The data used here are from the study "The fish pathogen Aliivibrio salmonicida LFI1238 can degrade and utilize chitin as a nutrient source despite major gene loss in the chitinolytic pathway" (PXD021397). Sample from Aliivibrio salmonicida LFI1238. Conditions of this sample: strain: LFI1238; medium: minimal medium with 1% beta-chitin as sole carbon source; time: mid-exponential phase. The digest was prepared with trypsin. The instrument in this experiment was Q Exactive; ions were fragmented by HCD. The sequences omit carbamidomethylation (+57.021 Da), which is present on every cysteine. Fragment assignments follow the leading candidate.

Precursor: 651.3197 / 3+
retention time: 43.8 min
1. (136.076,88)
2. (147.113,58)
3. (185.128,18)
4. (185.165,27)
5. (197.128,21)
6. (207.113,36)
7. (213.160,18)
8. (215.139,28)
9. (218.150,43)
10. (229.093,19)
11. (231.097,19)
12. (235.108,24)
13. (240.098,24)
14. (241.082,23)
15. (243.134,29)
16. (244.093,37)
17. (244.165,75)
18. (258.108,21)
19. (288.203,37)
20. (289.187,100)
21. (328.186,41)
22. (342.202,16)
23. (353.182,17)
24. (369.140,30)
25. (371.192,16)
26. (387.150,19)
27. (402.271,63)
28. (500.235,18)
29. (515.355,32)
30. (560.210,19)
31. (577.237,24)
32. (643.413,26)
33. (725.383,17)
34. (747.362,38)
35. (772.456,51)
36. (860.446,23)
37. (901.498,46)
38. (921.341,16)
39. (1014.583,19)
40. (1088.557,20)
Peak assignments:
147.113  y1 +K
218.150  y2 +A
289.187  y3 +A
402.271  y4 +I
515.355  y5 +L
643.413  y6 +Q
772.456  y7 +E
901.498  y8 +E
1014.583  y9 +L
235.108  b2 +YA
577.237  b5 +NNN
560.210  b5-NH3
921.341  b8-NH3
207.113  a2
185.128  internal IA
215.139  internal EL-CO
229.093  internal NN
231.097  internal TE
240.098  internal EQ-H2O
243.134  internal EL
258.108  internal EQ
353.182  internal EQL-H2O
369.140  internal EEQ-H2O
371.192  internal EQL
387.150  internal EEQ
500.235  internal LEEQ
136.076  immonium Y
Interpretation: YANNNMTELEEQLIAAK
Match confidence: near certain, 99%
Alternatives: nothing close
Calculated mass: 1950.9357 Da
Bond coverage: 11 of 16
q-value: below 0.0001
From protein: 2-amino-3-ketobutyrate coenzyme A ligase (kbl, B6ESA3)
Neutral mass: 1950.937 Da
Order not shown by the fragments: Y1-A2, M6-E8
Another precursor seems to contribute: VLDLLAESGDLR (2+), giving b2 213.160, y2 288.203, b3 328.186, y7 747.362, y8 860.446, y10 1088.557